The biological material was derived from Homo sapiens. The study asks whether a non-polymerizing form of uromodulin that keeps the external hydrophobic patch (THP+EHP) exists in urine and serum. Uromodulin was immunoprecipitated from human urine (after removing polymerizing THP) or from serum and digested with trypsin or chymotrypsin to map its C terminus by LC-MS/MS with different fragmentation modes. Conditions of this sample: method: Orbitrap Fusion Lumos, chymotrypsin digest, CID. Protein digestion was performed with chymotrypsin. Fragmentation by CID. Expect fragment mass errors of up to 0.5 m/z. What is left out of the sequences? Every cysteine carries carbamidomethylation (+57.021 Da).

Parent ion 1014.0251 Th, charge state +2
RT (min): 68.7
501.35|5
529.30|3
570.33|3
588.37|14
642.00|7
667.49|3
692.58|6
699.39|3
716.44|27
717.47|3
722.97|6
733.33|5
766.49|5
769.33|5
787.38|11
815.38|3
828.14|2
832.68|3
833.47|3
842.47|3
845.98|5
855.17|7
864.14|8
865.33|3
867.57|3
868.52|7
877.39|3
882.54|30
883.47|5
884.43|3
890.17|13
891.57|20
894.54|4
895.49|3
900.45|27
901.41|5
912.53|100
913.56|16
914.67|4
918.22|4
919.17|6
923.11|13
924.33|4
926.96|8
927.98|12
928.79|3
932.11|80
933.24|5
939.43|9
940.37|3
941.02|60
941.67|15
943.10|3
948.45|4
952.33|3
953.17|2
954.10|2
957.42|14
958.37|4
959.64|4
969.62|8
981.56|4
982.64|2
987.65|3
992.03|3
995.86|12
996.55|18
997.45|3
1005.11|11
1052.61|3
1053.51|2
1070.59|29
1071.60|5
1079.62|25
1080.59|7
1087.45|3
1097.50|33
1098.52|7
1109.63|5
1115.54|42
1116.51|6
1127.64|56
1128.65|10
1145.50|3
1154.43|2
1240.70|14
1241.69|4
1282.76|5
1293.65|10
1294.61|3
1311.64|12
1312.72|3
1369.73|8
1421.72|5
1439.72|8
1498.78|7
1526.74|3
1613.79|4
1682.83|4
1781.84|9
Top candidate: TAQLDEELGGTPVQSRVVQ
Match confidence: 0.99
Modifications: none | Molecular formula: C85H143N25O32 | Calculated monoisotopic mass: 2026.0331 Da | Matched intensity: 72% | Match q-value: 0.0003 | Source protein: Gelsolin (GSN, P06396) | Organism: Homo sapiens | Precursor neutral mass: 2026.036 Da | Termini: one end was not made by the enzyme
Identified fragments: 529.30 (b5); 570.33 (y5-18); 588.37 (y5); 699.39 (y6-17); 716.44 (y6); 717.47 (y6 13C); 769.33 (b7-18); 787.38 (b7); 882.54 (b8-18 or b17-18^2); 891.57 (b17^2); 894.54 (y8-18); 900.45 (b8); 901.41 (b8 13C); 912.53 (y8); 913.56 (y8 13C); 927.98 (y17^2); 932.11 (b18-18^2); 939.43 (b9-18); 941.02 (b18^2); 957.42 (b9); 958.37 (b9 13C); 996.55 (y9-17 or b10-18); 1005.11 (prec-18^2); 1052.61 (y10-18); 1070.59 (y10); 1071.60 (y10 13C); 1097.50 (b11-18); 1109.63 (y11-18); 1115.54 (b11); 1116.51 (b11 13C); 1127.64 (y11); 1128.65 (y11 13C); 1240.70 (y12); 1241.69 (y12 13C); 1293.65 (b13-18); 1311.64 (b13); 1312.72 (b13 13C); 1369.73 (y13); 1421.72 (b14-18); 1439.72 (b14); 1526.74 (b15); 1613.79 (y15); 1682.83 (b16); 1781.84 (b17)